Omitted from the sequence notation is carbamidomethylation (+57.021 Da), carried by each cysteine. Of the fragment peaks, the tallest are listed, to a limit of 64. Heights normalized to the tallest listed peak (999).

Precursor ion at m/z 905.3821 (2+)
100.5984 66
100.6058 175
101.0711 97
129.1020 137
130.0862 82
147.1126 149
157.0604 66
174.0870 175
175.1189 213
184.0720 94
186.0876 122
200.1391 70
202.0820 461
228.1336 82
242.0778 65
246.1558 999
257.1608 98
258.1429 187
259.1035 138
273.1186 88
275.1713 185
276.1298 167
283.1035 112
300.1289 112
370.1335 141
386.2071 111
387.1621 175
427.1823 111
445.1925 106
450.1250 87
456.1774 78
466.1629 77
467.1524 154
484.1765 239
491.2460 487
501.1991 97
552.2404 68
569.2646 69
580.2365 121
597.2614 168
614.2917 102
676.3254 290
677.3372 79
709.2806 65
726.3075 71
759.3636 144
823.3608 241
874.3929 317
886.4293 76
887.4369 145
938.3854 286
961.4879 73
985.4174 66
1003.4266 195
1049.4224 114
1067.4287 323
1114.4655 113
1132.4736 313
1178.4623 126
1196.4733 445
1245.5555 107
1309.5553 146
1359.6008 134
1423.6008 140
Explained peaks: 101.0711 = immonium Q; 129.1020 = y1-H2O; 130.0862 = y1-NH3; 147.1126 = y1; 174.0870 = a2; 184.0720 = b2-H2O; 186.0876 = int. GQ; 200.1391 = int. NL-CO; 202.0820 = b2; 228.1336 = int. NL; 242.0778 = b3-NH3; 257.1608 = y2-H2O; 258.1429 = y2-NH3; 259.1035 = b3; 273.1186 = int. SGQ; 275.1713 = y2; 300.1289 = int. GQN; 370.1335 = b4-NH3; 386.2071 = y3-H2O; 387.1621 = b4; 484.1765 = b5-NH3; 491.2460 = y4; 597.2614 = b6-NH3; 614.2917 = b6; 676.3254 = y6; 726.3075 = b7-NH3; 759.3636 = y7-CH4SO; 823.3608 = y7; 874.3929 = y8-CH4SO; 938.3854 = y8; 1003.4266 = y9-CH4SO; 1049.4224 = y9-H2O; 1067.4287 = y9; 1132.4736 = y10-CH4SO; 1178.4623 = y10-H2O; 1196.4733 = y10; 1245.5555 = y11-CH4SO; 1309.5553 = y11; 1359.6008 = y12-CH4SO; 1423.6008 = y12
Putative peptide: NSGQNLEEDM(ox)GQSEQK, probability 99%
PTMs: oxidation on M10
Chemical formula: C69H112N22O33S
Monoisotopic mass: 1808.7483 Da
Precursor error: +0.8 ppm
Explained intensity: 68%
Bond coverage: 12 of 15
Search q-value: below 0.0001
Residues the ladder does not order: N1-S2, G11-Q12, S13-E14

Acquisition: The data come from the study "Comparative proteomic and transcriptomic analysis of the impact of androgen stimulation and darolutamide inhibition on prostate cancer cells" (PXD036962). This one is from Homo sapiens. Experimental condition: strain: VCaP; material: prostate cancer cell line. The digest was prepared with trypsin. Precursors were fragmented using HCD; instrument: Q Exactive Plus.